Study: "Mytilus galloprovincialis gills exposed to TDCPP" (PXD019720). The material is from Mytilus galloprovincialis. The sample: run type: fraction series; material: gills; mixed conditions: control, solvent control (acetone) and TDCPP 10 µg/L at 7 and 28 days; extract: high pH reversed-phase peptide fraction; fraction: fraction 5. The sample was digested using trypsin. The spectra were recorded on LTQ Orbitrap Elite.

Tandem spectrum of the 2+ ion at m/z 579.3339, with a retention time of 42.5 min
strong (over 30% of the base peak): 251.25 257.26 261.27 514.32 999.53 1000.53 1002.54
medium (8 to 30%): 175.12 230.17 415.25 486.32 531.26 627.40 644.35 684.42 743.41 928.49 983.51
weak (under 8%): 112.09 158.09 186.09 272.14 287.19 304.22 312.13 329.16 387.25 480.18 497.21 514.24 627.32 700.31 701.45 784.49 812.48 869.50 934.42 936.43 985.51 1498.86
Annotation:
- 514.32: b3
- 415.25: b2
- 230.17: tag ion
- 175.12: y1
- 627.40: b4
- 684.42: b5
- 644.35: y6
- 486.32: a3
- 743.41: y7
- 531.26: y5
- 387.25: a2
- 158.09: y1-NH3
- 784.49: a6
- 812.48: b6
- 514.24: y5-NH3
- 287.19: b1
- 272.14: y2-NH3
- 329.16: y3-NH3
- 112.09: imm R-NH3
- 627.32: y6-NH3
- 869.50: b7
Peptide call: [TMT6plex]-GQVLGQGNR
Posterior probability: 99%
PTMs: a TMT 6/10/11-plex tag on the N-terminus | Formula: C45[13C]4H85N16[15N]O15 | Calculated mass: 1156.6516 Da | Share of listed intensity explained: 37% | Backbone bonds with an ion: 8 of 8 | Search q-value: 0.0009 | Protein: 3'-phosphoadenosine 5'-phosphosulfate synthase (MGAL_10B045883, A0A8B6E9E5) | Residues: 30-38 | Species: Mytilus galloprovincialis | Neutral mass: 1156.653 Da